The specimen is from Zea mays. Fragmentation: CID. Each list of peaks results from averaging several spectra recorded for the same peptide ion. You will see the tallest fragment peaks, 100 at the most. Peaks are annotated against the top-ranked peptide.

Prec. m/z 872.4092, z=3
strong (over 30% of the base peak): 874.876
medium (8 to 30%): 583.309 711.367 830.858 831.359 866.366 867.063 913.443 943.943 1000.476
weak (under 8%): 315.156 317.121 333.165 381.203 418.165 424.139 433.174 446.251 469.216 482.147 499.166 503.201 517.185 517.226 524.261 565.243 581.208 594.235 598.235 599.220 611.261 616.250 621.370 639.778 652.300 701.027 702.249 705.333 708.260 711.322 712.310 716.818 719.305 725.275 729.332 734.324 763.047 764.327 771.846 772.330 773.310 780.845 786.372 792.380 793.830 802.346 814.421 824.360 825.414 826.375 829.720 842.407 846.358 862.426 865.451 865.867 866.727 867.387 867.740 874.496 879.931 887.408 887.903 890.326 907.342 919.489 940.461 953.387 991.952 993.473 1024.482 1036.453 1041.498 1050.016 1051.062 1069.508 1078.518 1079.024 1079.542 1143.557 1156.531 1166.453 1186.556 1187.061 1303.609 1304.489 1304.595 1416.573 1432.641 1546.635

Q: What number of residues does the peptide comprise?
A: The peptide is 21 residues long.

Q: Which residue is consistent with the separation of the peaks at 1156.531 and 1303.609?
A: Difference 147.078, in line with phenylalanine (F) (residue mass 147.068).

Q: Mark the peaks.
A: 333.165 (y3), 446.251 (y4), 583.309 (y5), 711.367 (y6), 842.407 (y7), 913.443 (y8), 1041.498 (y9), 1156.531 (y10), 1303.609 (y11), 652.300 (y11++), 1432.641 (y12), 716.818 (y12++), 780.845 (y13++), 846.358 (y14++), 874.876 (y15++), 711.322 (b5), 887.408 (b14++), 315.156 (y3-H2O), 1024.482 (y9-NH3), 771.846 (y13-H2O++), 772.330 (y13-NH3++), 865.867 (y15-H2O++), 866.366 (y15-NH3++), 943.943 (y16-H2O++), 866.727 (p-NH3+++), 317.121 (internal GMQ), 867.063 (p-NH3+++ isotope), 867.387 (p-NH3+++ 2nd isotope), 887.903 (b14++ isotope), 1304.595 (y11 isotope)

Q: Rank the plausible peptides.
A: DYLRYRGMQEFDQAMQHLEGK [firm, 99%]

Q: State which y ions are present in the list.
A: y3, y4, y5, y6, y7, y8, y9, y10, y11, y12, y13, y14 and y15.